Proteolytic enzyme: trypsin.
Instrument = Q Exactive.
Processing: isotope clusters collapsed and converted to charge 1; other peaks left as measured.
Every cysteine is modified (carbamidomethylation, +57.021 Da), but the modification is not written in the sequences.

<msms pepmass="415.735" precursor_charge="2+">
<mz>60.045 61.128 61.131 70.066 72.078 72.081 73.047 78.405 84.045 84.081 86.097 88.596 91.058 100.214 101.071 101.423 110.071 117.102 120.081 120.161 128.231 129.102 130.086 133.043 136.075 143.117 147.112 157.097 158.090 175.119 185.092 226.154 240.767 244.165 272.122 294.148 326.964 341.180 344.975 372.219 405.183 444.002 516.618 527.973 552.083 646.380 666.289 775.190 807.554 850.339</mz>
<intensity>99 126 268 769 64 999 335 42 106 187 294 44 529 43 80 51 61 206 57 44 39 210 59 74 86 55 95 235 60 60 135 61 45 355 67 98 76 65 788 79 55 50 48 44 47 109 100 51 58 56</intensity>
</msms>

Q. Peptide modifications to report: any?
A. No.

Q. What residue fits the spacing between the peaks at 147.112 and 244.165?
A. The gap is 97.053, which matches proline (P), residue mass 97.053.

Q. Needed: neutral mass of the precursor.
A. First m/z − 1.00728, then × 2: 829.455 Da.

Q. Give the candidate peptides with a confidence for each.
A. SPSTTLPK
Confidence: 0.95
Other candidates: none in contention

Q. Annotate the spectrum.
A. 147.112 -> y1; 244.165 -> y2; 646.380 -> y6; 372.219 -> y7++; 185.092 -> b2; 272.122 -> b3; 129.102 -> y1-H2O; 130.086 -> y1-NH3; 226.154 -> y2-H2O; 60.045 -> a1; 157.097 -> a2; 70.066 -> imm(P); 84.081 -> imm(K-NH3); 86.097 -> imm(L/I)

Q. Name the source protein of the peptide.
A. Microtubule-associated protein 4 (Map4, Q5M7W5), residues 799 to 806.

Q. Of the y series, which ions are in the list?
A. y1, y2, y6 and y7.